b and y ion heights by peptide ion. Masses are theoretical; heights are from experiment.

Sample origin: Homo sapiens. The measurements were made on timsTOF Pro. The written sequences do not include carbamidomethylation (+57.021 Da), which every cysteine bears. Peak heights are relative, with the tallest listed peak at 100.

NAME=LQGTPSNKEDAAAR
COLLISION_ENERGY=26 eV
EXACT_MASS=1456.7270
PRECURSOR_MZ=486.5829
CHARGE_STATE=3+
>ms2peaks
242.15 13 [b2]
246.16 21 [y2]
299.17 17 [b3]
388.23 73 [y4]
400.22 21 [b4]
437.72 19 [y8++]
481.24 34 [y9++]
503.26 16 [y5]
529.76 100 [y10++]
580.29 16 [y11++]
608.80 47 [y12++]
632.30 24 [y6]
642.31 12 [b13++]
672.83 25 [y13++]
760.39 18 [y7]
874.44 17 [y8]
961.47 19 [y9]
1058.52 2 [y10]

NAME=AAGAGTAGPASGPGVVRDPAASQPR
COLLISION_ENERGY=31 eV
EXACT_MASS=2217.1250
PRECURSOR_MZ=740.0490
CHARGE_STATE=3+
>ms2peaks
429.21 42 [b6]
487.26 50 [y4]
500.25 81 [b7]
548.80 100 [y10++]
557.27 54 [b8]
558.30 58 [y5]
629.34 45 [y6]
726.39 45 [y7]
747.39 74 [y15++]
831.44 72 [y17++]
841.42 35 [y8]
859.95 97 [y18++]
895.47 58 [y19++]
945.99 32 [y20++]
966.46 42 [b13]
974.50 42 [y21++]
1038.53 66 [y23++]

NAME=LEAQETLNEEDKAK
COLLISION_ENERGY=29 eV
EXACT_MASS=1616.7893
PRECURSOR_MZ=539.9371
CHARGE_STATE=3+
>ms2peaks
218.15 35 [y2]
243.13 32 [b2]
314.17 21 [b3]
346.24 80 [y3]
360.18 46 [y6++]
417.20 73 [y7++]
442.23 37 [b4]
461.27 23 [y4]
524.27 20 [y9++]
571.27 34 [b5]
588.79 36 [y10++]
590.31 46 [y5]
652.82 33 [y11++]
672.32 61 [b6]
688.34 100 [y12++]
719.36 41 [y6]
752.86 38 [y13++]
833.40 58 [y7]
899.45 17 [b8]
946.48 38 [y8]
1047.53 46 [y9]
1176.57 32 [y10]

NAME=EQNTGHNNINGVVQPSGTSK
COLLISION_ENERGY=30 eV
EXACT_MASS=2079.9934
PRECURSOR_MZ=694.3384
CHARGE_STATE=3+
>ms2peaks
288.65 66 [y6++]
402.22 41 [y8++]
448.19 51 [b8++]
473.20 47 [b4]
479.25 88 [y5]
504.73 53 [b9++]
576.30 100 [y6]
590.26 38 [b11++]
639.79 34 [b12++]
689.33 52 [b13++]
704.36 34 [y7]
753.36 62 [b14++]
781.32 62 [b7]
803.43 55 [y8]
855.43 46 [y17++]
895.37 33 [b8]
902.49 52 [y9]
912.45 47 [y18++]
959.52 40 [y10]
1008.45 29 [b9]
1073.56 45 [y11]
1179.51 32 [b11]

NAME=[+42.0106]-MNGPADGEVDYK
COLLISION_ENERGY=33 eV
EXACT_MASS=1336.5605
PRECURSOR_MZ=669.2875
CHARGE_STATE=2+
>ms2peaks
310.18 100 [y2]
345.12 90 [b3]
425.20 55 [y3]
524.27 34 [y4]
653.31 60 [y5]
710.34 94 [y6]
814.30 52 [b8]
825.36 79 [y7]
896.40 58 [y8]
993.45 78 [y9]
1050.47 48 [y10]
1164.52 67 [y11]

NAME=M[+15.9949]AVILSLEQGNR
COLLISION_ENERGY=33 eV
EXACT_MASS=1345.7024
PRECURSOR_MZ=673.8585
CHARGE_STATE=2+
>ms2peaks
219.08 38 [b2]
318.15 46 [b3]
346.18 27 [y3]
431.23 38 [b4]
474.24 21 [y4]
544.32 28 [b5]
603.28 28 [y5]
631.35 14 [b6]
716.37 18 [y6]
744.43 18 [b7]
803.40 100 [y7]
873.48 42 [b8]
916.48 29 [y8]
1029.57 39 [y9]
1128.64 20 [y10]
1199.67 26 [y11]

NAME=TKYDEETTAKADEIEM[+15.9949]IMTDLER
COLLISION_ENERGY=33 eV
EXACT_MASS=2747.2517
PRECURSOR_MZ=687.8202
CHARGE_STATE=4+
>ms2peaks
393.21 9 [b3]
508.24 96 [b4]
532.27 72 [y4]
633.32 96 [y5]
677.31 68 [b12++]
741.83 77 [b13++]
764.36 76 [y6]
766.33 34 [b6]
798.38 70 [b14++]
867.37 35 [b7]
877.44 22 [y7]
968.42 100 [b8]
1238.59 59 [b11]

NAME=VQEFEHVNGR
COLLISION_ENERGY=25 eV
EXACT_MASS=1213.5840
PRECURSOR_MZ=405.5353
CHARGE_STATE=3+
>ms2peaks
291.66 94 [y5++]
346.18 73 [y3]
356.18 100 [y6++]
429.71 74 [y7++]
445.25 98 [y4]
582.31 57 [y5]
711.35 69 [y6]
858.42 51 [y7]

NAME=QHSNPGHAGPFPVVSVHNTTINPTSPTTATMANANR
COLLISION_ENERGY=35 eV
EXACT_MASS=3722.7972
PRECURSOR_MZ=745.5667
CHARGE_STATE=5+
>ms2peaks
360.20 68 [y3]
389.19 77 [y7++]
443.70 94 [b9++]
474.24 60 [y4]
475.23 47 [y9++]
545.28 56 [y5]
565.76 100 [b11++]
574.28 67 [y11++]
621.27 84 [b6]
676.32 64 [y6]
777.37 59 [y7]
848.40 44 [y8]
874.93 41 [b17++]
949.45 90 [y9]
1033.00 79 [b20++]
1050.50 37 [y10]
1106.54 42 [y21++]
1130.51 38 [b11]
1146.57 63 [b22++]
1147.55 41 [y11]
1425.70 7 [b14]

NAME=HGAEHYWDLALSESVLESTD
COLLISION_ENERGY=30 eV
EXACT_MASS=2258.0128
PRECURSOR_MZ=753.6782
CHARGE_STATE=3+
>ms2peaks
322.12 22 [y3]
441.19 47 [b7++]
451.17 25 [y4]
498.70 30 [b8++]
532.23 13 [b5]
564.25 57 [y5]
590.76 100 [b10++]
647.30 41 [b11++]
663.32 36 [y6]
695.29 37 [b6]
750.35 45 [y7]
755.34 32 [b13++]
798.86 56 [b14++]
848.39 51 [b15++]
881.37 13 [b7]
969.46 28 [b17++]
1109.48 36 [b9]
1180.52 28 [b10]